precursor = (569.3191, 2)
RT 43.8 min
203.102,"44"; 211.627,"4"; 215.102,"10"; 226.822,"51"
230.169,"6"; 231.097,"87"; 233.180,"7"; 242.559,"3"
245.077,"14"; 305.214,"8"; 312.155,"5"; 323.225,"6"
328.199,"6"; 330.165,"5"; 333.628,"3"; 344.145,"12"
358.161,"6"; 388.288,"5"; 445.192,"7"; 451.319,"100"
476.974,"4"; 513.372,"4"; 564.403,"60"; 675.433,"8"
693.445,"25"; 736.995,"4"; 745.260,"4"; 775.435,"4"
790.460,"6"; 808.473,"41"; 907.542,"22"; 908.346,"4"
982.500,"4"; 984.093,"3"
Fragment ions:
* 203.102 = a2
* 215.102 = VD internal
* 231.097 = b2
* 245.077 = DE internal
* 305.214 = cleaved tag
* 312.155 = b3-18
* 330.165 = b3
* 344.145 = EVD internal
* 358.161 = DEL internal
* 445.192 = b4
* 451.319 = y1
* 564.403 = y2
* 675.433 = y3-18
* 693.445 = y3
* 790.460 = y4-18
* 808.473 = y4
* 907.542 = y5
Candidate sequences:
1. TEVDELK[TMTpro] [99%]
PTMs: a TMTpro tag on K7
Molecular formula: C43[13C]7H85N9[15N]2O18
Precursor error: -1.2 ppm
Matched intensity: 79%
Bond coverage: 5 of 6
Protein: Putative Flp pilus-assembly TadG-like N-terminal domain-containing protein (Bd0148, Q6MRD9)
Protein positions: 341-347
Taxon: Bdellovibrio bacteriovorus

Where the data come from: Enzymatic digestion was performed using trypsin. The peptides were measured on Orbitrap Fusion Lumos.